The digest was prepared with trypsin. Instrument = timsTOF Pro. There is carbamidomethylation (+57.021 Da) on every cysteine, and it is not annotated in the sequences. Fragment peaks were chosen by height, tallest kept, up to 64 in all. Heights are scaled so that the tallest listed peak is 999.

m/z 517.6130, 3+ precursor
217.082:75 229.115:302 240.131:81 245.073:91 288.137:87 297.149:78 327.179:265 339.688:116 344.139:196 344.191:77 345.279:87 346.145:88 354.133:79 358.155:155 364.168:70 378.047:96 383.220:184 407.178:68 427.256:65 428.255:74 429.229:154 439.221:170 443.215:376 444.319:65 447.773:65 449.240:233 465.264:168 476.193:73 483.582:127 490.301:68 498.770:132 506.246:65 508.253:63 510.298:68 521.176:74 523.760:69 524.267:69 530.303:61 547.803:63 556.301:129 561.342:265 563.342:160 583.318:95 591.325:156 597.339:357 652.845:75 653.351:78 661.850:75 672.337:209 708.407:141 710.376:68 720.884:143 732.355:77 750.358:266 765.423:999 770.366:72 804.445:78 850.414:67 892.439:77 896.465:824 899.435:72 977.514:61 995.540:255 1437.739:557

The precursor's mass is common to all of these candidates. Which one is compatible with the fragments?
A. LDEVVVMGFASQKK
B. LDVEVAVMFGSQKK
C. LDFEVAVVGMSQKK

Result: A, LDEVVVMGFASQKK. Matched b and y ions per candidate: 14 for A, 7 for B and 5 for C.

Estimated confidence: 0.99
Assignments:
- b(2), 229.115
- VMG internal, 288.137
- SQK internal, 344.191
- b(3), 358.155
- y(7)(2+), 383.220
- MGFA internal, 407.178
- EVVV internal, 427.256
- b(4)-18, 439.221
- DEVV internal, 443.215
- y(4), 490.301
- y(10)(2+), 547.803
- b(5), 556.301
- y(5), 561.342
- y(11)(2+), 597.339
- y(12)-18(2+), 652.845
- y(12)-17(2+), 653.351
- y(12)(2+), 661.850
- y(6), 708.407
- y(13)-18(2+), 710.376
- y(7), 765.423
- y(8), 896.465
- y(9)-18, 977.514
- y(9), 995.540
- y(13), 1437.739